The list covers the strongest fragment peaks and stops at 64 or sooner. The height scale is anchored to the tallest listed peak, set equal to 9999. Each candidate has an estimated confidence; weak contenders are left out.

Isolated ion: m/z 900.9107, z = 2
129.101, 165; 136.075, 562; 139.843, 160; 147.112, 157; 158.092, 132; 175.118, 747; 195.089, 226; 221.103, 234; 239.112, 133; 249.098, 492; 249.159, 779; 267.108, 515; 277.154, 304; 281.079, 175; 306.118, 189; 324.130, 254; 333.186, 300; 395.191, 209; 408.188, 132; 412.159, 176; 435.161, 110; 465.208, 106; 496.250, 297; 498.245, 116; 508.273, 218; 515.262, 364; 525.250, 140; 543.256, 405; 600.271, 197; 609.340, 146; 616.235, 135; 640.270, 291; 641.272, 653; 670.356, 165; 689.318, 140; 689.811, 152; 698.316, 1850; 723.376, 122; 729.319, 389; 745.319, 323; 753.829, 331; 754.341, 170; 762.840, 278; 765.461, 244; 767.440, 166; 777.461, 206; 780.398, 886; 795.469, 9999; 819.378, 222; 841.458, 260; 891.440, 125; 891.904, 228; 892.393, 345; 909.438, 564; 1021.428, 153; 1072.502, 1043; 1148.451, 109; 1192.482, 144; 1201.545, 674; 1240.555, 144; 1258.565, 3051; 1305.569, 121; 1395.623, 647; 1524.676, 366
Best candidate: YLEHGEYEGNLYGTR 0.99
PTMs: none
Elemental formula: C80H113N21O27
Monoisotopic mass: 1799.8115 Da
Error: -2.6 ppm
Matched intensity: 52%
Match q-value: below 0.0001
Protein match: MAGUK p55 subfamily member 2 (Mpp2, Q9WV34)
Neutral mass: 1799.807 Da
Peak assignments:
136.08,imm. Y
158.09,y1-NH3
175.12,y1
195.09,internal HG
239.11,internal EH-CO
249.10,internal EH-H2O
249.16,a2
267.11,internal EH
277.15,b2
306.12,internal EHG-H2O
324.13,internal EHG
333.19,y3
496.25,y4
515.26,a4
543.26,b4
600.27,b5
698.32,y12 2+
723.38,y6
729.32,b6
753.83,y13-H2O 2+
762.84,y13 2+
780.40,y7
819.38,y14 2+
891.90,precursor-H2O 2+
909.44,y8
1021.43,b8
1072.50,y9
1192.48,b10
1201.55,y10
1240.56,y11-H2O
1258.57,y11
1305.57,b11
1395.62,y12
1524.68,y13

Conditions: Sample organism: Mus musculus. Proteolytic enzyme: trypsin. Fragment spectra were generated by HCD and measured on Q Exactive Plus.